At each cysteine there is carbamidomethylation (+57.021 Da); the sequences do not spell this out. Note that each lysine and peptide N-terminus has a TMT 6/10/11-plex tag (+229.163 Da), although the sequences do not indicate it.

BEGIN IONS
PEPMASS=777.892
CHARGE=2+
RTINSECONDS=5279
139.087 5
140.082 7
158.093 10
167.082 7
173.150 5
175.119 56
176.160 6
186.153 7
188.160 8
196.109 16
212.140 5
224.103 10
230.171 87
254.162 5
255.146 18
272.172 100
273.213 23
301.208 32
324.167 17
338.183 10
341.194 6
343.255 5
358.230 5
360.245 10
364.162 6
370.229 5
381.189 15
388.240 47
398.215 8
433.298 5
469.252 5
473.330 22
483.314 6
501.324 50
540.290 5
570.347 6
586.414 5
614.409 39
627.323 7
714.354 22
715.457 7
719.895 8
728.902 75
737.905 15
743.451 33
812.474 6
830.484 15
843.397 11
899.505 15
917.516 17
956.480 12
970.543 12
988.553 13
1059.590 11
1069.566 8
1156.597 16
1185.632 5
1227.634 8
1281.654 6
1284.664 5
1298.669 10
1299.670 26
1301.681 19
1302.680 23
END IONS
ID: ASLLESSAAGS[+79.9663]PR, probability 0.99
Modifications: phosphorylation on S11
Formula: C59[13C]4H109N17[15N]O25P
Calculated monoisotopic mass: 1553.7653 Da
Intensity explained: 76%
Bond coverage: 11 of 12
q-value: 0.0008
Taxon: Mus musculus
Neutral mass: 1553.769 Da
Ion assignments:
| m/z | ion |
|---|---|
| 158.093 | y1-17 |
| 175.119 | y1 |
| 230.171 | tag ion |
| 254.162 | y2-18 |
| 255.146 | y2-17 |
| 272.172 | y2 |
| 273.213 | a1 |
| 301.208 | b1 |
| 341.194 | y3-98 |
| 360.245 | a2 |
| 370.229 | b2-18 |
| 388.240 | b2 |
| 398.215 | y4-98 |
| 469.252 | y5-98 |
| 473.330 | a3 |
| 483.314 | b3-18 |
| 501.324 | b3 |
| 540.290 | y6-98 |
| 586.414 | a4 |
| 614.409 | b4 |
| 627.323 | y7-98 |
| 714.354 | y8-98 |
| 715.457 | a5 |
| 728.902 | prec-98^2 |
| 743.451 | b5 |
| 812.474 | b6-18 |
| 830.484 | b6 |
| 843.397 | y9-98 |
| 899.505 | b7-18 |
| 917.516 | b7 |
| 956.480 | y10-98 |
| 970.543 | b8-18 |
| 988.553 | b8 |
| 1059.590 | b9 |
| 1069.566 | y11-98 |
| 1156.597 | y12-98 |
| 1185.632 | b11-98 |

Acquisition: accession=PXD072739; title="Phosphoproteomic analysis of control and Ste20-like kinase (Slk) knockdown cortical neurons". The sample derives from Mus musculus. Sample conditions: material: cultured cortical neurons; time: 14-15 days in vitro; medium: Basal Medium Eagle with B-27, FBS, glucose, L-glutamine; extract: phosphopeptide enrichment; mixed conditions: control vector (channels 126-128C) and Slk knockdown shRNA (channels 129N-131). The peptides result from digestion with trypsin. Run on Q Exactive, fragmented with HCD.